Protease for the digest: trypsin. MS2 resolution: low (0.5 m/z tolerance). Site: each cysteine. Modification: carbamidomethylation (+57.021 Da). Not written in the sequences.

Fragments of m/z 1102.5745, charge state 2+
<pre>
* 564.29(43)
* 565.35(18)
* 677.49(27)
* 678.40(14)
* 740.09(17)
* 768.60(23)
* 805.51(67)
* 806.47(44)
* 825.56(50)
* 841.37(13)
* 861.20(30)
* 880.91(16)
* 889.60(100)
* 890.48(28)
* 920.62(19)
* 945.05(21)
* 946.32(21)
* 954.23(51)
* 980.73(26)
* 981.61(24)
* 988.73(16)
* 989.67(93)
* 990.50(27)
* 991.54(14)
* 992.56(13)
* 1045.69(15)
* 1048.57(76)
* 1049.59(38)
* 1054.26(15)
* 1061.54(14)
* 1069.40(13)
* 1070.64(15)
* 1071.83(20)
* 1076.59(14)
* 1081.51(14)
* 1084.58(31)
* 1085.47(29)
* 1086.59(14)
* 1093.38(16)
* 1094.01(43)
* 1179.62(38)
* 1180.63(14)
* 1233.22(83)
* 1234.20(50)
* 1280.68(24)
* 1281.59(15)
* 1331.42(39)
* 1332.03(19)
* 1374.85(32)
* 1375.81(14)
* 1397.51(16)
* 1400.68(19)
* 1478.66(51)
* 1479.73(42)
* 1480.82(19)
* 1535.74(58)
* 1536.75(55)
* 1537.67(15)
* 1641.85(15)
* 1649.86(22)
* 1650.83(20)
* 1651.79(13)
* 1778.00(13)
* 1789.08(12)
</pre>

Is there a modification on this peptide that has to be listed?
Negative.

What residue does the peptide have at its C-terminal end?
R, arginine.

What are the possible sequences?
1. IIAEGANGPTTMGADKIFLER: 99%

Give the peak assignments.
564.29 [y4], 565.35 [y4 13C], 677.49 [y5], 678.40 [y5 13C], 740.09 [y13^2+], 768.60 [y14^2+], 805.51 [y6], 806.47 [y6 13C], 825.56 [y15^2+], 861.20 [y16^2+], 889.60 [y17^2+], 920.62 [y7], 954.23 [y18^2+], 989.67 [y19^2+], 991.54 [y8], 1048.57 [y9], 1049.59 [y9 13C], 1093.38 [parent-H2O^2+], 1179.62 [y10], 1180.63 [y10 13C], 1280.68 [y11], 1281.59 [y11 13C], 1478.66 [y13], 1479.73 [y13 13C], 1535.74 [y14], 1536.75 [y14 13C], 1649.86 [y15], 1650.83 [y15 13C], 1778.00 [y17]

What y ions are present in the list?
y4, y5, y6, y7, y8, y9, y10, y11, y13, y14, y15, y16, y17, y18 and y19.

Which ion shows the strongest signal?
m/z 889.60 represents y17^2+, namely the last 17 residues (GANGPTTMGADKIFLER), charge 2+.

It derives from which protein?
glutamate dehydrogenase [NAD(P)(+)] (CGI_10017227, K1QRQ2), residues 383 to 403 (other genes whose proteins hold it: 5).

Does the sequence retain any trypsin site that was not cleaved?
Cleavage was missed after K16, for a total of 1.